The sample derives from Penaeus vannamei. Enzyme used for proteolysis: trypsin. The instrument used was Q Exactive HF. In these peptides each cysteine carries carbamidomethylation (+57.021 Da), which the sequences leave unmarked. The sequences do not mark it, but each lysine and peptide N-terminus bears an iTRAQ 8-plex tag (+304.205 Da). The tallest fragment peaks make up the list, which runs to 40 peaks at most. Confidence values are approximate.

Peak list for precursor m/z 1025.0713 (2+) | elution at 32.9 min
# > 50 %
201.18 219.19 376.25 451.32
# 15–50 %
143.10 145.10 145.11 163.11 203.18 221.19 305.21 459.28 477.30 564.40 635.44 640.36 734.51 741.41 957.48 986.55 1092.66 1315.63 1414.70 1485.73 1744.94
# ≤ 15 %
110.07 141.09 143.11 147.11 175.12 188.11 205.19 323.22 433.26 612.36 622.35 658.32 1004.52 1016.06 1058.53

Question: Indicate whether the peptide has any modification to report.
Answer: Yes, it is modified: deamidation on N6.

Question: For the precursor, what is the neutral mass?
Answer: Neutral mass: 2048.128 Da; formula: (m/z − 1.00728) × 2.

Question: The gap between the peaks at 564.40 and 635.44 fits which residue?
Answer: The match is alanine (A): gap 71.04, residue mass 71.04.

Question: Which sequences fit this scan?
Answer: ATYTTN[Deamidated]TQEVALK
Confidence: 0.98

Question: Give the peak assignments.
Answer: y1 451.32, y2 564.40, y3 635.44, y4 734.51, y7 1092.66, b1 376.25, b2 477.30, b3 640.36, b4 741.41, b6 957.48, b7 1058.53, b9 1315.63, b10 1414.70, b11 1485.73, b2-H2O 459.28, b3-H2O 622.35, a3 612.36, precursor-H2O^2 1016.06, tag ion 305.21